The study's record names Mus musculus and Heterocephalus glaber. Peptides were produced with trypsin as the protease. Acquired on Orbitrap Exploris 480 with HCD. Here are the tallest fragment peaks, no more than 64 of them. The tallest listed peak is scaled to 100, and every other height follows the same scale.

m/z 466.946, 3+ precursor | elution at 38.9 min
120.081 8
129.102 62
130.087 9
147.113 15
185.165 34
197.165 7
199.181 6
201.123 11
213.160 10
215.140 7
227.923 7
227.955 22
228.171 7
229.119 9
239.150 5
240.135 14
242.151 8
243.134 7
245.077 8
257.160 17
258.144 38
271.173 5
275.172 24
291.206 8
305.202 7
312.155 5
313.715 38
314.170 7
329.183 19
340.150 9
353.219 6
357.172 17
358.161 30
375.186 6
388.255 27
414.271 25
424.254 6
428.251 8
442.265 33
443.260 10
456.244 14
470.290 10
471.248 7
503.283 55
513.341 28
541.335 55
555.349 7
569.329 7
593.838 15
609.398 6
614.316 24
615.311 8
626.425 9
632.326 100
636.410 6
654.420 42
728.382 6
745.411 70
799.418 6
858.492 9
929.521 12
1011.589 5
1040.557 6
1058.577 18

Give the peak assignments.
147.113 y1 +K | 275.172 y2 +Q | 388.255 y3 +L | 503.283 y4 +D | 632.326 y5 +E | 745.411 y6 +L | 858.492 y7 +I | 929.521 y8 +A | 1058.577 y9 +E | 593.838 y10²⁺ +K | 213.160 b2 +IV | 541.335 b5 +KEA | 271.173 b5²⁺ | 654.420 b6 +I | 129.102 y1-H2O | 130.087 y1-NH3 | 257.160 y2-H2O | 258.144 y2-NH3 | 614.316 y5-H2O | 728.382 y6-NH3 | 1040.557 y9-H2O | 636.410 b6-H2O | 185.165 a2 | 513.341 a5 | 626.425 a6 | 201.123 internal DL-CO | 215.140 internal LE-CO | 228.171 internal VK | 229.119 internal DL | 242.151 internal LQ | 243.134 internal LE | 245.077 internal ED | 314.170 internal EAI | 329.183 internal KEA | 340.150 internal LED-H2O | 358.161 internal LED | 428.251 internal VKEA | 442.265 internal KEAI | 471.248 internal ILED

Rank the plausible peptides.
{"IVKEAILEDLQK": 0.99}

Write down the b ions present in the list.
b2, b5 and b6.

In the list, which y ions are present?
y1, y2, y3, y4, y5, y6, y7, y8, y9 and y10.

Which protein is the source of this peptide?
Long-chain-fatty-acid--CoA ligase (Acsl5, A0AAX6SIW0, Heterocephalus glaber), residues 654 to 665; the same sequence is also encoded elsewhere (other genes: 1).

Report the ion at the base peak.
That's y5 at m/z 632.326, in other words the last 5 residues (EDLQK), charge 1+.